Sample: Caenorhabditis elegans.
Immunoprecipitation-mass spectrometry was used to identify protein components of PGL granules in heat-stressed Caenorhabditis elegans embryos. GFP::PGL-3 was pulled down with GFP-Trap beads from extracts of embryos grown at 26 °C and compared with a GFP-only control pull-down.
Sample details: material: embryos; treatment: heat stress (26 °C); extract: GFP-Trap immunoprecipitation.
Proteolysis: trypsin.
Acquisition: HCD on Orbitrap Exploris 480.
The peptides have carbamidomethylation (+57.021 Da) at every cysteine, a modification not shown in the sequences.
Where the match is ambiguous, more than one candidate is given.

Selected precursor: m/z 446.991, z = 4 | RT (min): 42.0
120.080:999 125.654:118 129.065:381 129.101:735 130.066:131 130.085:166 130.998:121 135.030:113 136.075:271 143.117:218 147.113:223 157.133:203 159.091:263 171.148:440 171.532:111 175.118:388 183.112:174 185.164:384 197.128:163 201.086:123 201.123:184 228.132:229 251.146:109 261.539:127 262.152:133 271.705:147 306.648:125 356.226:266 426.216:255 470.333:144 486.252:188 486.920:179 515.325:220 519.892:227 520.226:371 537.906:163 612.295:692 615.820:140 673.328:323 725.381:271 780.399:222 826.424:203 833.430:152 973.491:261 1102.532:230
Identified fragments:
mz,ion
120.080,Imm-F
129.065,b2
159.091,Imm-W
175.118,y1
228.132,b3
306.648,y4^2
426.216,y3
486.252,int(IDKE)
486.920,y11^3
612.295,y4
615.820,y9^2
673.328,y10^2
725.381,y5
826.424,y6
973.491,y7
1102.532,y8
Interpretation: GAVVIDKEFTIWNHR [99%]
Modified residues: none
Calculated monoisotopic mass: 1783.9370 Da
Protein: Cell death abnormality protein 12 (ced-12, Q8STE5)
Position in protein: 24-38
Species: Caenorhabditis elegans
Residues whose order the peaks leave open: G1-A2, N13-H14